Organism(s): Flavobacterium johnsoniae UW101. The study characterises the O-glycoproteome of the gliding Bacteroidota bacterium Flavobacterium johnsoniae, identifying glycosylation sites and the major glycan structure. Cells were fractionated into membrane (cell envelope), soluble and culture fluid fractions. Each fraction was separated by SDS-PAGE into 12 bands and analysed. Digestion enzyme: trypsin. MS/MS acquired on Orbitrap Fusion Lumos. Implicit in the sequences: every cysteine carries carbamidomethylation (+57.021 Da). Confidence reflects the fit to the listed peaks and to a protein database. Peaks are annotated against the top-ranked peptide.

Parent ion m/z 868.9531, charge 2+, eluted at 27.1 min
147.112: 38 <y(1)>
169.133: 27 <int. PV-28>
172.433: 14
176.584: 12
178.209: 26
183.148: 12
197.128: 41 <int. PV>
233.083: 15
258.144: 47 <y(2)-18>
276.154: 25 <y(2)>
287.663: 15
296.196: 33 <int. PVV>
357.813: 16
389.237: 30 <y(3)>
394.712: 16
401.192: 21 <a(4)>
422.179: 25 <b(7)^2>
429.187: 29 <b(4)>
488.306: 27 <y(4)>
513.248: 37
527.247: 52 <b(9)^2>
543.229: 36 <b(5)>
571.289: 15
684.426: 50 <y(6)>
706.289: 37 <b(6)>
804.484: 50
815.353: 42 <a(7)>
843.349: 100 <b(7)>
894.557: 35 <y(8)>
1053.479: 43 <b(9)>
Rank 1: YGAHNYHPLPVVLEK
Match confidence: very high, 99%
Alternatives: -
Mods: none
Calculated mass: 1735.9046 Da
Precursor mass error: -7.4 ppm
Bond coverage: 9 of 14
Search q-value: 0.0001
Residues the ladder does not order: Y1-H4, P8-L9, P10-V11